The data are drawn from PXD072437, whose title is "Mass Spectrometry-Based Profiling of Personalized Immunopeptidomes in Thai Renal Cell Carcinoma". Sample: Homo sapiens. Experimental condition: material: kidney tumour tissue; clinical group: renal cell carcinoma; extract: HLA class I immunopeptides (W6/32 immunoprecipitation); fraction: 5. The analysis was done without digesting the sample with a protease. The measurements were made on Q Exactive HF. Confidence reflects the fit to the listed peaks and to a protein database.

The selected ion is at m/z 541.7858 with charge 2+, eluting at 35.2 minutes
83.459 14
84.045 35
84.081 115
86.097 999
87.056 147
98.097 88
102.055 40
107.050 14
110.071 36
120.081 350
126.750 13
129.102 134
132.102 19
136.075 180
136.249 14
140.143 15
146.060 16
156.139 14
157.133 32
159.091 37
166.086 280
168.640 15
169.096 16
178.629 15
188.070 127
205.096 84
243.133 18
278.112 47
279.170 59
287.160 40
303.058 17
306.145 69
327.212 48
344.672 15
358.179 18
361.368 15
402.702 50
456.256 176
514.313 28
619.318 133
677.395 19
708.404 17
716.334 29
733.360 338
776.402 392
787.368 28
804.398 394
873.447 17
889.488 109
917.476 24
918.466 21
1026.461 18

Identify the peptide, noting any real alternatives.
RAVEYNALF
Match confidence: 99%

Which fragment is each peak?
166.09 y1, 279.17 y2, 327.21 b3, 456.26 b4, 619.32 b5, 733.36 b6, 804.40 b7, 402.70 b7^2+, 917.48 b8, 716.33 b6-NH3, 358.18 b6-H2O^2+, 787.37 b7-NH3, 776.40 a7, 889.49 a8, 278.11 internal YN, 84.05 E-H2O immonium, 86.10 L/I immonium, 87.06 N immonium, 102.06 E immonium, 120.08 F immonium, 136.08 Y immonium

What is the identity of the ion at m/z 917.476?
Ion b8 is the peak at m/z 917.476: the first 8 residues (RAVEYNAL), charge 1+.

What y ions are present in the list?
y1 and y2.